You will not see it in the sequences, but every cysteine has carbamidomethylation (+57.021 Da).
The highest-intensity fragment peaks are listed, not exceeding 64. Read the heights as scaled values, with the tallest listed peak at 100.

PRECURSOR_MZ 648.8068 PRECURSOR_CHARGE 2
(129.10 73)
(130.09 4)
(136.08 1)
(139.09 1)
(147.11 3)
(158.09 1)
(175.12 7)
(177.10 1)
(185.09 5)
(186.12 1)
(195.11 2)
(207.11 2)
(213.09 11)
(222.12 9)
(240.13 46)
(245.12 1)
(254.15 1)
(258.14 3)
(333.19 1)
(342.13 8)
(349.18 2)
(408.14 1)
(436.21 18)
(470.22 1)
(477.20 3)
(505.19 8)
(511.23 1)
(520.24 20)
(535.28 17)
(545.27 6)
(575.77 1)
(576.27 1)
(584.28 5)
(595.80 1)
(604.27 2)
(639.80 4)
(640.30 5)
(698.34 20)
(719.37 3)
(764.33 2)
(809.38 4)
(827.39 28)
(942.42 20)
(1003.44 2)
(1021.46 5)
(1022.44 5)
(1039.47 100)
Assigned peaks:
y1: 175.12
y3: 349.18
y4: 436.21
y5: 535.28
y6: 698.34
y7: 827.39
y8: 942.42
y9: 1039.47
y9++: 520.24
y10++: 584.28
b2: 258.14
b4: 470.22
y1-NH3: 158.09
y2-NH3: 245.12
y7-H2O: 809.38
y9-H2O: 1021.46
y9-NH3: 1022.44
y9-H2O++: 511.23
y10-NH3++: 575.77
b2-H2O: 240.13
prec-H2O++: 639.80
internal-PD-CO: 185.09
internal-PD: 213.09
internal-PDE: 342.13
internal-PDEY: 505.19
immonium Y: 136.08
y10-NH3++ isotope: 576.27
prec-H2O++ isotope: 640.30
Suggested sequence: EKPDEYVSSSR
Conf.: 99%
Also possible: none close
PTMs: none
Elemental formula: C54H85N15O22
Theoretical neutral mass: 1295.5994 Da
Mass error: -0.2 ppm
Bonds covered: 9 of 10
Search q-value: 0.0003
Source protein: BRD4-interacting chromatin-remodeling complex-associated protein (BICRA, Q9NZM4)
Protein's organism: Homo sapiens
Order not shown by the fragments: none

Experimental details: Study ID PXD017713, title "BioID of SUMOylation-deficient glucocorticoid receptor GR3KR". The biological material was derived from Homo sapiens. Sample conditions: strain: Flp-In 293 T-REx; material: cells; genotype: BirA*-GR3KR SUMOylation-deficient glucocorticoid receptor (K277,293,703R), tetracycline-inducible; treatment: dexamethasone; time: 6 h; extract: Strep-Tactin biotin pull-down. The enzyme used for digestion was trypsin. Measured on LTQ Orbitrap Elite (HCD).